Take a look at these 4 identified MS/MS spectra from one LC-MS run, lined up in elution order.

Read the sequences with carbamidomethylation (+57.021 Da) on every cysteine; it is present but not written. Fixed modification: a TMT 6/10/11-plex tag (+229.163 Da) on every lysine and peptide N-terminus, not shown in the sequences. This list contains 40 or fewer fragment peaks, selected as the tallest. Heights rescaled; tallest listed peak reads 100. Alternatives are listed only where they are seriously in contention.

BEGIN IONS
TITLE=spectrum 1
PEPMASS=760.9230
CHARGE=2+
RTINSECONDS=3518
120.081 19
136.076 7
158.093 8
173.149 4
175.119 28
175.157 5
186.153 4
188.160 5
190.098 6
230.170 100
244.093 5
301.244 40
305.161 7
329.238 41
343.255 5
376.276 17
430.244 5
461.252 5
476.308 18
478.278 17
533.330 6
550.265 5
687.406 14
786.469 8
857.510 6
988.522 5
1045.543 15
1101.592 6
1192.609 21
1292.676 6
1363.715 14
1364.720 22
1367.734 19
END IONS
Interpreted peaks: 175.119 (y1 +R), 478.278 (y4 +GVF), 988.522 (y10), 1045.543 (y11 +G), 1192.609 (y12 +F), 329.238 (b1 +V), 476.308 (b2 +F), 533.330 (b3 +G), 687.406 (b5 +PG), 786.469 (b6 +V), 857.510 (b7 +A), 158.093 (y1-17), 305.161 (y2-17), 461.252 (y4-17), 301.244 (a1), 244.093 (int(GEG)), 120.081 (imm F), 230.170 (whole tag)
Candidate sequences:
* VFGPGVAGEGVFR	confident, 99%
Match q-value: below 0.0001
Organism: Danio rerio
Residues the ladder does not order: P4-G5, G8-E9, G10-F12

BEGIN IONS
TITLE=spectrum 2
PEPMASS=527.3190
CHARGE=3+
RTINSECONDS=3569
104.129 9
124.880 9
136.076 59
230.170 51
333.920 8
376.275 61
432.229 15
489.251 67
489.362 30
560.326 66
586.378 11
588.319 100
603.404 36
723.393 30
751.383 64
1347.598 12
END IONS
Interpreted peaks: 376.275 (y1 +K), 489.362 (y2 +L), 603.404 (y3 +N), 432.229 (b2 +SD), 489.251 (b3 +G), 588.319 (b4 +V), 751.383 (b5 +Y), 586.378 (y3-17), 560.326 (a4), 723.393 (a5), 136.076 (imm Y), 230.170 (whole tag)
Candidate sequences:
* SDGVYIINLK	confident, 99%
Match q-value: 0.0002
Organism: Danio rerio
Residues the ladder does not order: S1-D2

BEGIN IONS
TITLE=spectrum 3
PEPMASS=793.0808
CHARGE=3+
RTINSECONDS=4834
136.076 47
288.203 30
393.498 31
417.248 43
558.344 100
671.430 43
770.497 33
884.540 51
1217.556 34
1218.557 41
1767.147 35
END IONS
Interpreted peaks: 288.203 (y2 +LR), 417.248 (y3 +E), 1217.556 (y10), 558.344 (b3 +TNL), 671.430 (b4 +I), 770.497 (b5 +V), 884.540 (b6 +N), 136.076 (imm Y), 1218.557 (y10 13C)
Candidate sequences:
* TNLIVNYLPQNMSQDELR	fairly confident, 90%
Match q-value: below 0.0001
Organism: Danio rerio
Residues the ladder does not order: T1-L3, Y7-L8, P9-D15, L17-R18

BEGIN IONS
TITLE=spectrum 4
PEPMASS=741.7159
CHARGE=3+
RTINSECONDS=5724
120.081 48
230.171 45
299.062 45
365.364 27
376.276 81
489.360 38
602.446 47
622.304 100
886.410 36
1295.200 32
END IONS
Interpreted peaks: 376.276 (y1 +K), 489.360 (y2 +I), 602.446 (y3 +L), 622.304 (b3 +YND), 886.410 (b5 +YT), 120.081 (imm F), 230.171 (whole tag)
Candidate sequences:
* YNDYTLDNDFMLIK	fairly confident, 90%
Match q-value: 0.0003
Residues the ladder does not order: Y1-D3, Y4-T5, L6-M11

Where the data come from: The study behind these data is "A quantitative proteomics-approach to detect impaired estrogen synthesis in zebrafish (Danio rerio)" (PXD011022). The analysed material came from Danio rerio. Recorded for this sample: material: testis; time: 21 days exposure. Digestion enzyme: trypsin. Mass spectrometer used: Q Exactive.